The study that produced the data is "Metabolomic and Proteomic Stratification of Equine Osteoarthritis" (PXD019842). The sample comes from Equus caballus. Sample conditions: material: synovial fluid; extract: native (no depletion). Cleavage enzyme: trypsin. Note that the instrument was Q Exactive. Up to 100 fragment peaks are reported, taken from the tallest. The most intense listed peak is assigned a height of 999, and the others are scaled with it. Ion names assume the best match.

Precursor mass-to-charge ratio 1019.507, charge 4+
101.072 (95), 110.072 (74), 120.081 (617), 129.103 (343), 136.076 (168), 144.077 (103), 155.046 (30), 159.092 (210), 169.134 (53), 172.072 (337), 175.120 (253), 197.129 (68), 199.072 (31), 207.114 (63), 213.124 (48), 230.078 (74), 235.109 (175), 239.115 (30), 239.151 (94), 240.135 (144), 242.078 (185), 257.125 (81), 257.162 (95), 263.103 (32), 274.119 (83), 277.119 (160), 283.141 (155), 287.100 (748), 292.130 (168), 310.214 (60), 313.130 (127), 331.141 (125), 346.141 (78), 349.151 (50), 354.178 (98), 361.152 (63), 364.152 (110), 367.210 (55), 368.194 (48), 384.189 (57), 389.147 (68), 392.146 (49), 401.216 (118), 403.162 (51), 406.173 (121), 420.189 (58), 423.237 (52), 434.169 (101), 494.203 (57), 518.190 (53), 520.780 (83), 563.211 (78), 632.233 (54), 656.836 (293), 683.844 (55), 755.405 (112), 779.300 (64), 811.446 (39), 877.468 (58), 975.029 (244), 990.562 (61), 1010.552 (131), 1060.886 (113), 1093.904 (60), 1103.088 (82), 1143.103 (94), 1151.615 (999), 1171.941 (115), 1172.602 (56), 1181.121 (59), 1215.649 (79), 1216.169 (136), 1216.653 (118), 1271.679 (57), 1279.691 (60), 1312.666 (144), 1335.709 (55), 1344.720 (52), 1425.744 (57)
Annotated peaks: Q immonium = 101.072, F immonium = 120.081, Y immonium = 136.076, a2 = 144.077, W immonium = 159.092, int. PV-CO = 169.134, b2 = 172.072, y1 = 175.120, int. PV = 197.129, int. SF-CO = 207.114, int. SF = 235.109, int. QQ = 257.125, int. QK = 257.162, int. DF = 263.103, int. SW = 274.119, int. FE = 277.119, int. PGQ = 283.141, b3 = 287.100, int. YQ = 292.130, int. PVL = 310.214, int. GSW-H2O = 313.130, int. GSW = 331.141, int. FES-H2O = 346.141, int. PGQA = 354.178, int. FES = 364.152, y3-NH3 = 384.189, int. DFE = 392.146, y3 = 401.216, a4 = 406.173, int. YQQ = 420.189, b4 = 434.169, int. GSWY = 494.203, y9++ = 520.780, b5 = 563.211, b6-H2O = 632.233, y12++ = 656.836, y7 = 755.405, b7-H2O = 779.300, y18++ = 975.029, y19++ = 1010.552, y21++ = 1103.088, y22-NH3++ = 1143.103, y22++ = 1151.615, y24++ = 1279.691, y12 = 1312.666
Best candidate: (+57.02)-GGDFESFVGSWYQQKPGQAPVLVIDASNERPSGIPER, tentative, 40%; alternatively something else, tentative, 60%